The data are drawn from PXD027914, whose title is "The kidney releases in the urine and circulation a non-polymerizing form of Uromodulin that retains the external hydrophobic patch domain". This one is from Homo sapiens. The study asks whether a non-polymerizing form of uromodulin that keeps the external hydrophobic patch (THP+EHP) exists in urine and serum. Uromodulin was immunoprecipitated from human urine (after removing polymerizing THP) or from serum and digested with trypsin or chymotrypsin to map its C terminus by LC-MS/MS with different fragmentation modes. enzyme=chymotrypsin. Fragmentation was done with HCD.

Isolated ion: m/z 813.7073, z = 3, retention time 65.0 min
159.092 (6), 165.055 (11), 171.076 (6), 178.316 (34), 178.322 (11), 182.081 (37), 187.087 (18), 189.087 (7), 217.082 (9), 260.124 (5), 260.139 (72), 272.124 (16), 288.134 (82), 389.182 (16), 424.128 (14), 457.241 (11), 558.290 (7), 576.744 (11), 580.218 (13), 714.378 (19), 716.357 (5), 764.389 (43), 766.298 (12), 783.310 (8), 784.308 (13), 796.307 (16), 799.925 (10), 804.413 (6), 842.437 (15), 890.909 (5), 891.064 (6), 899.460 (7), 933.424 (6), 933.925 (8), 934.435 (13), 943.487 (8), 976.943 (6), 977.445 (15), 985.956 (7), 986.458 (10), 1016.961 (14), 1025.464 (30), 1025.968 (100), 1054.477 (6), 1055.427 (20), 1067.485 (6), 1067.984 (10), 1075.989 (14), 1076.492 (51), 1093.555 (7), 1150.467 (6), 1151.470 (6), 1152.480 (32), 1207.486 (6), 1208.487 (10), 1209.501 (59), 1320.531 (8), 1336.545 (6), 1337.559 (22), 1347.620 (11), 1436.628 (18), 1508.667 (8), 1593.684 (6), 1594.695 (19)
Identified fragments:
159.09,W immonium
182.08,y1+
260.14,a2+
272.12,internal PSS
288.13,b2+
389.18,b3+
457.24,internal PSSGK
576.74,y10++
933.93,y18++
934.44,y18++ isotope
977.45,y19++
986.46,b10-NH3+
1016.96,y20-H2O++
1025.97,y20++
1055.43,y9+
1067.49,y21-H2O++
1067.98,y21-NH3++
1076.49,y21++
1152.48,y10+
1209.50,y11+
1320.53,y12-NH3+
1337.56,y12+
1436.63,y13+
1594.70,y15+
Putative peptide: TWTPSSGKSAVQGPPERDLCGCY [near certain]
Molecular formula: C104H159N29O35S2
Monoisotopic mass: 2438.0995 Da
Error: +0.2 ppm
Intensity explained: 60%
Bond coverage: 11 of 22
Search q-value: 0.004
Stretches of unproven order: T1-W2, S6-K8, S9-A10, P15-C22